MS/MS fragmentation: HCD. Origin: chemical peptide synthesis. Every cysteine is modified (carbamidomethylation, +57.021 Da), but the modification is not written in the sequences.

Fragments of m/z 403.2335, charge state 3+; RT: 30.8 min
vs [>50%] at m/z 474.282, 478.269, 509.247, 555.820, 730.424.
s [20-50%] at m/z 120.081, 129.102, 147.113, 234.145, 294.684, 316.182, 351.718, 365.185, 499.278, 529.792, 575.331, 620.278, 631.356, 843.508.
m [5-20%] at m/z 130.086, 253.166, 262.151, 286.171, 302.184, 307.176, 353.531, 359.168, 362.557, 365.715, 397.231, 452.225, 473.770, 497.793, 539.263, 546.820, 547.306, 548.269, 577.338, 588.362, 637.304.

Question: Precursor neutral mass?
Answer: First m/z − 1.00728, then × 3: 1206.679 Da.

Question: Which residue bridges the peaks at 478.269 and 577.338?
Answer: The residue mass of valine (V) is 99.068, which matches the gap of 99.069.

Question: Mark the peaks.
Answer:
y1-H2O+	129.102
y1-NH3+	130.086
y1+	147.113
y2+	234.145
b5-H2O++	307.176
b5++	316.182
y3+	365.185
b6++	365.715
prec-H2O+++	397.231
y4+	478.269
y8++	499.278
y9-H2O++	546.820
y9-NH3++	547.306
y9++	555.820
y5+	577.338
b5+	631.356
b6+	730.424
b7+	843.508

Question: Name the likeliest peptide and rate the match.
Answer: PLRYTVIMSK [very strong]

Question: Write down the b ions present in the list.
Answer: b5, b6 and b7.

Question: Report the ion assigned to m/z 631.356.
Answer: m/z 631.356 is labelled b5+, which refers to the first 5 residues (PLRYT), charge 1+.

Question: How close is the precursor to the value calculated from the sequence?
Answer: The m/z calculates to 403.2338, so the error is -0.7 ppm.

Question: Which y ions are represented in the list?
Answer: y1, y2, y3, y4, y5, y8 and y9.